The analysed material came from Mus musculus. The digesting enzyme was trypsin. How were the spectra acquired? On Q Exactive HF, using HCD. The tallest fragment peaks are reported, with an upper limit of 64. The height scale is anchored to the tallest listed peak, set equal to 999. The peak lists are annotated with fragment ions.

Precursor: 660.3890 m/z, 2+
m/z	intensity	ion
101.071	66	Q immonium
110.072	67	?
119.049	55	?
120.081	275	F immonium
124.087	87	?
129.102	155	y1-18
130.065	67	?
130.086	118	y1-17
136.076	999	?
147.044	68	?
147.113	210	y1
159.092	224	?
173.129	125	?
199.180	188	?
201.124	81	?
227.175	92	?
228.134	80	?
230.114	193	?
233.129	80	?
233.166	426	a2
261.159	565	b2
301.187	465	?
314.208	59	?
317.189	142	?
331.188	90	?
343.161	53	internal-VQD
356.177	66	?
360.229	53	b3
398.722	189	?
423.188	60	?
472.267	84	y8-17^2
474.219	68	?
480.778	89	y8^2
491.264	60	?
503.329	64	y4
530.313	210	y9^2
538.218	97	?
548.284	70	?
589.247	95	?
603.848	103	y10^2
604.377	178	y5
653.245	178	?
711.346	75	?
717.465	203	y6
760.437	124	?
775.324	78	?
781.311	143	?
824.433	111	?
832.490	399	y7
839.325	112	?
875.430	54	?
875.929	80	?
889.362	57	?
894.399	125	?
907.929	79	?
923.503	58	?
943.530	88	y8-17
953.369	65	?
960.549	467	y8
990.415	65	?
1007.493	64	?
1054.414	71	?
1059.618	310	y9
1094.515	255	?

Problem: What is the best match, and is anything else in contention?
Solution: LFVQDLTTRVK - 0.99
Likely also present: YPIEHGIITNWDDM[Oxidation]EK, charge 3, m/z 659.64; its peaks: 423.188 y3; 538.218 y4; 653.245 y5; 839.325 y6; 923.503 b8; 953.369 y7; 1054.414 y8